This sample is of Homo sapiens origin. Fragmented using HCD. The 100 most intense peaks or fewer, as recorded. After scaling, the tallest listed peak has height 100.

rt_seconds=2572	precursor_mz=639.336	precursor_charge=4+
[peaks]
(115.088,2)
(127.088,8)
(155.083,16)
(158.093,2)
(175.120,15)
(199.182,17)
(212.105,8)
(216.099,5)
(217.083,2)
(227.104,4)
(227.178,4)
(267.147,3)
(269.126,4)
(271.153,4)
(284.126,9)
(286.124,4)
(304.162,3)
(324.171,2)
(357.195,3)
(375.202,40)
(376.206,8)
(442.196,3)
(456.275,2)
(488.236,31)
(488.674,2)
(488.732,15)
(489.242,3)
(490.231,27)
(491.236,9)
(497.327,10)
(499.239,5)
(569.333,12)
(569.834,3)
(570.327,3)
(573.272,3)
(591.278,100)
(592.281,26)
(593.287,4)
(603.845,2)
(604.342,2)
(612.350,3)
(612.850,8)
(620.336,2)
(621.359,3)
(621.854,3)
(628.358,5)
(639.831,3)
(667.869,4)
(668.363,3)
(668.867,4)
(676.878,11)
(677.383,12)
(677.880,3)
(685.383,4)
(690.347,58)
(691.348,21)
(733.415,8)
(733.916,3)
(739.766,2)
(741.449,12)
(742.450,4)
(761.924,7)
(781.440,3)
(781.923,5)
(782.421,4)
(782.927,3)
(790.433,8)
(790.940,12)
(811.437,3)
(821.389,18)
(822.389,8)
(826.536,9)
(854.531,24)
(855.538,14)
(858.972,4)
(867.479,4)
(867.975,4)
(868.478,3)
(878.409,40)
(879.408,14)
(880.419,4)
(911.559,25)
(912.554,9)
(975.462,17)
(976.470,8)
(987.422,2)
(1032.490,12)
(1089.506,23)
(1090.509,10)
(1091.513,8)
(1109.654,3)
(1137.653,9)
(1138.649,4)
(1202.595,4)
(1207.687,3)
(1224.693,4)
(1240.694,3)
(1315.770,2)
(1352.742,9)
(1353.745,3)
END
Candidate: IINRPFLGPESQLGGPGMVTDAER (0.99)
Monoisotopic mass: 2553.3010 Da
Matched intensity: 91%
Cleavages seen: 19 of 23
Measured neutral mass: 2553.315 Da
Identified fragments:
- 127.09: int(GP-CO)
- 155.08: int(GP)
- 158.09: y1-NH3
- 175.12: y1
- 199.18: a2
- 212.11: int(GGP)
- 216.10: int(SQ)
- 217.08: int(ES)
- 227.10: int(PE)
- 227.18: b2
- 269.13: int(GGPG)
- 271.15: int(NR)
- 284.13: int(GPE)
- 286.12: int(PGM)
- 304.16: y2
- 357.20: y3-H2O
- 375.20: y3
- 376.21: y3 isotope
- 442.20: int(PESQ)
- 456.28: b8 2+
- 488.24: y9 2+
- 490.23: y4
- 491.24: y4 isotope
- 497.33: b4
- 569.33: b10 2+
- 569.83: b10 2+ isotope
- 573.27: y5-H2O
- 591.28: y5
- 592.28: y5 isotope
- 593.29: y5 2nd isotope
- 603.85: b11-H2O 2+
- 604.34: b11-H2O 2+ isotope
- 612.85: b11 2+
- 667.87: b12-H2O 2+
- 676.88: b12 2+
- 677.38: b12 2+ isotope
- 677.88: b12 2+ 2nd isotope
- 690.35: y6
- 691.35: y6 isotope
- 733.42: b13 2+
- 733.92: b13 2+ isotope
- 741.45: b6
- 742.45: b6 isotope
- 761.92: b14 2+
- 781.44: b15-H2O 2+
- 781.92: b15-NH3 2+
- 782.42: b15-NH3 2+ isotope
- 782.93: b15-NH3 2+ 2nd isotope
- 790.43: b15 2+
- 790.94: b15 2+ isotope
- 821.39: y7
- 822.39: y7 isotope
- 826.54: a7
- 854.53: b7
- 855.54: b7 isotope
- 858.97: b17-NH3 2+
- 867.48: b17 2+
- 867.98: b17 2+ isotope
- 868.48: b17 2+ 2nd isotope
- 878.41: y8
- 879.41: y8 isotope
- 880.42: y8 2nd isotope
- 911.56: b8
- 975.46: y9
- 976.47: y9 isotope
- 1032.49: y10
- 1089.51: y11
- 1090.51: y11 isotope
- 1091.51: y11 2nd isotope
- 1109.65: a10
- 1137.65: b10
- 1138.65: b10 isotope
- 1202.60: y12
- 1224.69: b11
- 1352.74: b12
- 1353.75: b12 isotope